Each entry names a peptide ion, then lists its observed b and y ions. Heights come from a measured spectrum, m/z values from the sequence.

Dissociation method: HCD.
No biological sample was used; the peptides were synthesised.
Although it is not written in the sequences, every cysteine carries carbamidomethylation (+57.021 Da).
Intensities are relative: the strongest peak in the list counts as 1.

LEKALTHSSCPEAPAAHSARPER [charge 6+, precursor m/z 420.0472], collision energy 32
175.119[0.13] (y1)
243.134[0.12] (b2)
284.819[0.10] (y7 3+)
308.498[0.03] (y8 3+)
332.177[0.04] (y9 3+)
358.196[0.18] (y6 2+)
364.528[0.77] (y10 3+)
388.207[0.07] (y11 3+)
401.214[0.07] (y3)
426.725[0.22] (y7 2+)
431.222[0.02] (y12 3+)
440.748[0.05] (b8 2+)
442.266[0.04] (b4)
462.244[0.47] (y8 2+)
484.264[0.07] (b9 2+)
497.762[1.00] (y9 2+)
546.289[0.49] (y10 2+)
555.275[0.07] (b16 3+)
564.279[0.17] (b10 2+)
581.807[0.12] (y11 2+)
646.329[0.10] (y12 2+)

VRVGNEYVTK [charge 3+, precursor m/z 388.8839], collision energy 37
147.113[0.70] (y1)
174.118[0.02] (y3 2+)
248.160[1.00] (y2)
256.177[0.36] (b2)
263.658[0.01] (b5 2+)
347.229[0.39] (y3)
355.245[0.06] (b3)
412.267[0.25] (b4)
455.237[0.01] (y8 2+)
510.292[0.11] (y4)
526.310[0.60] (b5)
639.335[0.10] (y5)
655.352[0.26] (b6)
818.416[0.02] (b7)

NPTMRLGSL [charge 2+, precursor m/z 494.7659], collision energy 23
132.102[0.23] (y1)
212.103[0.24] (b2)
219.134[0.14] (y2)
313.151[0.03] (b3)
389.218[0.13] (y7 2+)
429.219[0.10] (b8 2+)
437.744[1.00] (y8 2+)
545.341[0.16] (y5)
676.381[0.28] (y6)
713.376[0.05] (b6)
770.398[0.06] (b7)
777.429[0.46] (y7)
857.430[0.07] (b8)
874.482[0.06] (y8)

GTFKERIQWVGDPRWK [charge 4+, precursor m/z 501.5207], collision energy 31
147.113[0.03] (y1)
159.076[0.01] (b2)
293.677[1.00] (y4 2+)
333.192[0.01] (y2)
360.195[0.01] (b6 2+)
416.737[0.01] (b7 2+)
480.767[0.02] (b8 2+)
489.293[0.05] (y3)
523.948[0.01] (y12 3+)
557.630[0.01] (b14 3+)
563.282[0.01] (b5)
566.646[0.01] (y13 3+)
573.806[0.04] (b9 2+)
586.346[0.02] (y4)
615.669[0.01] (y14 3+)
623.341[0.03] (b10 2+)
651.851[0.01] (b11 2+)
701.373[0.01] (y5)
709.365[0.19] (b12 2+)
719.383[0.01] (b6)
758.394[0.01] (y6)
785.418[0.01] (y12 2+)
832.468[0.01] (b7)
849.465[0.01] (y13 2+)
857.463[0.01] (y7)
960.526[0.02] (b8)
1146.605[0.01] (b9)

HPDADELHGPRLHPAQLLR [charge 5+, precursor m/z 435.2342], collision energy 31
175.119[0.37] (y1)
201.147[0.02] (y3 2+)
235.119[0.39] (b2)
288.203[0.47] (y2)
349.221[0.70] (y6 2+)
350.146[0.20] (b3)
401.287[0.65] (y3)
409.195[0.05] (b11 3+)
419.923[0.09] (y11 3+)
421.183[0.31] (b4)
446.890[0.12] (b12 3+)
458.201[0.07] (b8 2+)
465.609[0.84] (y12 3+)
486.712[0.04] (b9 2+)
492.576[0.70] (b13 3+)
503.304[0.19] (y13 3+)
524.927[0.07] (b14 3+)
529.346[1.00] (y4)
536.210[0.34] (b5)
546.318[0.14] (y14 3+)
548.606[0.12] (b15 3+)
584.660[0.08] (y15 3+)
591.292[0.06] (b16 3+)
600.383[0.49] (y5)
600.870[0.12] (y10 2+)
608.339[0.14] (y16 3+)
613.289[0.07] (b11 2+)
629.381[0.55] (y11 2+)
646.682[0.19] (y17 3+)
665.253[0.31] (b6)
669.831[0.34] (b12 2+)
697.436[0.28] (y6)
697.910[0.16] (y12 2+)
738.361[0.20] (b13 2+)
754.452[0.04] (y13 2+)
778.337[0.11] (b7)

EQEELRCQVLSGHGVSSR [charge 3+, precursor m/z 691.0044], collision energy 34
175.119[0.24] (y1)
258.108[0.15] (b2)
262.151[0.03] (y2)
321.670[0.36] (y6 2+)
350.180[0.11] (y7 2+)
387.151[0.03] (b3)
393.696[0.11] (y8 2+)
448.251[0.12] (y4)
450.238[0.12] (y9 2+)
473.208[0.03] (b7 2+)
505.273[0.71] (y5)
537.238[0.05] (b8 2+)
586.772[0.03] (b9 2+)
642.332[0.28] (y6)
699.353[0.37] (y7)
721.868[0.10] (y13 2+)
778.410[0.23] (y14 2+)
786.385[1.00] (y8)
842.931[0.16] (y15 2+)
899.469[0.59] (y9)
907.452[0.54] (y16 2+)
945.409[0.04] (b7)
971.482[0.05] (y17 2+)
998.538[0.11] (y10)
1073.468[0.14] (b8)
1172.536[0.12] (b9)
1285.620[0.04] (b10)
1372.653[0.05] (b11)
1429.674[0.06] (b12)

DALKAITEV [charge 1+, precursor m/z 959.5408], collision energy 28
187.071[0.07] (b2)
300.155[0.21] (b3)
428.250[0.26] (b4)
499.287[1.00] (b5)
612.372[0.80] (b6)
660.393[0.23] (y6)
713.419[0.23] (b7)
773.477[0.06] (y7)
842.462[0.29] (b8)
844.514[0.03] (y8)

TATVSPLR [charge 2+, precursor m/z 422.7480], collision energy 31
173.092[0.46] (b2)
175.119[0.11] (y1)
236.648[0.02] (y4 2+)
274.140[0.09] (b3)
385.256[0.19] (y3)
472.288[0.91] (y4)
571.356[0.42] (y5)
672.404[1.00] (y6)
743.441[0.09] (y7)

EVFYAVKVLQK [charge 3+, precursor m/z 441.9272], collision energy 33
138.089[0.13] (y2 2+)
147.113[0.41] (y1)
229.118[0.08] (b2)
244.166[0.02] (y4 2+)
275.171[0.22] (y2)
308.213[0.24] (y5 2+)
357.747[0.24] (y6 2+)
376.187[0.01] (b3)
388.255[0.46] (y3)
393.266[0.83] (y7 2+)
474.797[1.00] (y8 2+)
487.324[0.64] (y4)
548.332[0.43] (y9 2+)
615.419[0.81] (y5)
714.487[0.51] (y6)
785.524[0.77] (y7)
948.588[0.14] (y8)

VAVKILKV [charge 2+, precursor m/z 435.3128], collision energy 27
118.086[0.15] (y1)
171.113[0.61] (b2)
246.181[0.20] (y2)
270.181[0.09] (b3)
300.726[0.05] (y5 2+)
312.726[0.01] (b6 2+)
350.260[0.33] (y6 2+)
359.265[0.10] (y3)
376.773[0.18] (b7 2+)
385.779[1.00] (y7 2+)
398.276[0.07] (b4)
472.349[0.16] (y4)
511.360[0.17] (b5)
600.444[0.30] (y5)
624.444[0.26] (b6)
699.513[0.38] (y6)
752.539[0.06] (b7)
770.550[0.36] (y7)

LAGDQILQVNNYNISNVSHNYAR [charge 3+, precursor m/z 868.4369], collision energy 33
175.119[0.45] (y1)
185.128[0.13] (b2)
242.150[0.58] (b3)
246.156[0.22] (y2)
357.177[0.58] (b4)
409.219[0.22] (y3)
485.235[0.36] (b5)
523.262[0.53] (y4)
524.252[0.26] (y9 2+)
598.320[0.34] (b6)
660.321[0.41] (y5)
711.404[0.19] (b7)
747.353[0.94] (y6)
846.422[0.26] (y7)
882.924[0.15] (y15 2+)
946.954[0.36] (y16 2+)
960.465[0.29] (y8)
1003.496[0.13] (y17 2+)
1047.497[1.00] (y9)
1160.581[0.21] (y10)
1274.624[0.27] (y11)

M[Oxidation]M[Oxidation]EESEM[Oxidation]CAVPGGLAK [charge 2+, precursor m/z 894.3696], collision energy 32
147.113[0.04] (y1)
218.150[0.04] (y2)
295.078[0.10] (b2)
388.255[0.03] (y4)
424.121[0.05] (b3)
445.277[0.03] (y5)
542.330[1.00] (y6)
553.163[0.06] (b4)
640.195[0.02] (b5)
641.398[0.07] (y7)
712.435[0.02] (y8)
872.466[0.03] (y9)
1019.501[0.02] (y10)
1148.544[0.02] (y11)
1235.576[0.06] (y12)
1364.618[0.02] (y13)
1493.661[0.02] (y14)